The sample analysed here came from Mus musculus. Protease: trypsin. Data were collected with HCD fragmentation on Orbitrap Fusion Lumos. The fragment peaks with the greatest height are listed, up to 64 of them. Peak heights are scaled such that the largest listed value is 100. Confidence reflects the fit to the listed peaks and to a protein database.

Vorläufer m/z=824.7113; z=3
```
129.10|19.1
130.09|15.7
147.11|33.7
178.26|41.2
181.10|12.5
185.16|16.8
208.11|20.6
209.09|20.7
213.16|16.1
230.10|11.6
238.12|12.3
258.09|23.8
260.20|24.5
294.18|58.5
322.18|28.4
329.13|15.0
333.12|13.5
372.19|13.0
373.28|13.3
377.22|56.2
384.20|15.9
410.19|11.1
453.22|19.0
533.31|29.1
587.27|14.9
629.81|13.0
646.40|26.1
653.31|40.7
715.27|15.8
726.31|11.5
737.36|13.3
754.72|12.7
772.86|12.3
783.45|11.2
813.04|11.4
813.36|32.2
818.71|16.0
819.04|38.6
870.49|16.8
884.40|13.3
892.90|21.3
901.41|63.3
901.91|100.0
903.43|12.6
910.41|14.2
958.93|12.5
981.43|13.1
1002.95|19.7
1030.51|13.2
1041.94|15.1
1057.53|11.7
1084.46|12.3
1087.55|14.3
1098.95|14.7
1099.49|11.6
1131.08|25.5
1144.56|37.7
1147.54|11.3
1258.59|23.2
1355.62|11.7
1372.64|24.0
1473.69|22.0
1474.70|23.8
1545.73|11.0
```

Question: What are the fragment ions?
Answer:
- 147.11: y1 +K
- 260.20: y2 +I
- 373.28: y3 +L
- 533.31: y4 +C[+57.0215]
- 646.40: y5 +L
- 783.45: y6 +H
- 870.49: y7 +S
- 1030.51: y8 +C[+57.0215]
- 1087.55: y9 +G
- 1144.56: y10 +G
- 1258.59: y11 +N
- 629.81: y11++
- 1372.64: y12 +N
- 1473.69: y13 +T
- 737.36: y13++
- 772.86: y14++ +A
- 901.41: y16++ +PC[+57.0215]
- 129.10: y1-H2O
- 130.09: y1-NH3
- 1355.62: y12-NH3
- 892.90: y16-NH3++
- 208.11: b2-H2O
- 209.09: b2-NH3
- 322.18: b3-NH3
- 453.22: b4-NH3
- 653.31: b6-H2O
- 910.41: b8-H2O
- 981.43: b9-H2O
- 818.71: precursor-H2O+++
- 819.04: precursor-NH3+++
- 230.10: int. PC[+57.0215]-CO
- 258.09: int. PC[+57.0215]
- 329.13: int. PC[+57.0215]A
- 333.12: int. MSN
- 901.91: y16++ M+1
- 1474.70: y13 M+1

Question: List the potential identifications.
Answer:
1) QPIMSNPC[+57.0215]ATNNGGC[+57.0215]SHLC[+57.0215]LIK (99%)

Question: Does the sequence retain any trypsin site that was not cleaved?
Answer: Zero.